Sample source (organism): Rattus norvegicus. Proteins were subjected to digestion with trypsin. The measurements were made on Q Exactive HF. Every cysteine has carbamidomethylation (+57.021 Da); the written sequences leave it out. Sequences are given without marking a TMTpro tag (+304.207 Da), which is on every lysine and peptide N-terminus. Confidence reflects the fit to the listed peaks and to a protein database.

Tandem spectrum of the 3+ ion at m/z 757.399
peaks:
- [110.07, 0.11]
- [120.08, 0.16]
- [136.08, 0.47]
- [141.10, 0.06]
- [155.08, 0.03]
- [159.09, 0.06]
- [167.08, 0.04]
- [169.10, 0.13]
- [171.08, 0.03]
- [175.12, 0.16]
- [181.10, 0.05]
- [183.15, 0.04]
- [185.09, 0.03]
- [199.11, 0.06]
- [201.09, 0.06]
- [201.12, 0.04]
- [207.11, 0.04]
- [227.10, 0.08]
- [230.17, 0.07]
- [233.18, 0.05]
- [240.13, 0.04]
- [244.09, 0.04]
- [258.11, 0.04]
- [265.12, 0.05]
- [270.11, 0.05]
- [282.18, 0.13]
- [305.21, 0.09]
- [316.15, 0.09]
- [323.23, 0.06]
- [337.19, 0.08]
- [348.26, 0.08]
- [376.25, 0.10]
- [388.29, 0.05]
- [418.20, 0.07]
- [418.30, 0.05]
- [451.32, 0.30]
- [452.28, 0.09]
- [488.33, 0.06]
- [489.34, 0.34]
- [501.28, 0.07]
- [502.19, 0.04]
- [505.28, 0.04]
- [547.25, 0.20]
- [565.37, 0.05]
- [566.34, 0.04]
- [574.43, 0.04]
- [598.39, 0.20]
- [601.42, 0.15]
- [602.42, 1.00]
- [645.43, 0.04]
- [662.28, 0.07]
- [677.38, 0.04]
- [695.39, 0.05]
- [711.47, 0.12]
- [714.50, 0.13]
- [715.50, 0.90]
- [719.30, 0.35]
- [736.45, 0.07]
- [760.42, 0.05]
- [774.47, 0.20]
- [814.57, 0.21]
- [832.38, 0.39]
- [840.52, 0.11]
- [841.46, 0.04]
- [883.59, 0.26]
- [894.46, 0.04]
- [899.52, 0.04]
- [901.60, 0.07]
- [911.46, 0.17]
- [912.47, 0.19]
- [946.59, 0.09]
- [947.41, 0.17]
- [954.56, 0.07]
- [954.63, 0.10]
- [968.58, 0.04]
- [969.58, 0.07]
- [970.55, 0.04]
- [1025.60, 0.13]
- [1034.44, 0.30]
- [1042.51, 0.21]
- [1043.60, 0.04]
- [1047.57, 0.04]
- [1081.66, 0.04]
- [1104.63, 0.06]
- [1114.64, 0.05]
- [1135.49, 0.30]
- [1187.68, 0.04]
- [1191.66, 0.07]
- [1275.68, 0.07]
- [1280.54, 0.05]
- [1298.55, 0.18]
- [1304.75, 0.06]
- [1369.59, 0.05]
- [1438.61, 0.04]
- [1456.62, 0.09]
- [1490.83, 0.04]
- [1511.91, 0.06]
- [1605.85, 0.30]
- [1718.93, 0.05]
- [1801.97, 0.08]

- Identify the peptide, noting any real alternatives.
  ALILVSAYTSDLGDENER [99%]

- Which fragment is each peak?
  136.08: immonium Y, 175.12: y1, 244.09: internal EN, 265.12: y4-H2O^2, 305.21: cleaved tag, 316.15: internal SDL, 348.26: a1, 376.25: b1, 418.20: y3, 489.34: b2, 547.25: y4, 574.43: a3, 602.42: b3, 662.28: y5, 715.50: b4, 719.30: y6, 814.57: b5, 832.38: y7, 883.59: b6-H2O, 901.60: b6, 947.41: y8, 954.63: b7-H2O, 1034.44: y9, 1135.49: y10, 1280.54: y11-H2O, 1298.55: y11, 1369.59: y12, 1438.61: y13-H2O, 1456.62: y13

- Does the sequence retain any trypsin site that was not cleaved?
  Count: 0.

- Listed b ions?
  b1, b2, b3, b4, b5 and b6.

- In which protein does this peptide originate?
  Serine hydrolase RBBP9 (Rbbp9, O88350), residues 92 to 109.

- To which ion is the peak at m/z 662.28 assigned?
  For m/z 662.28, the assignment is y5: the last 5 residues (DENER), charge 1+.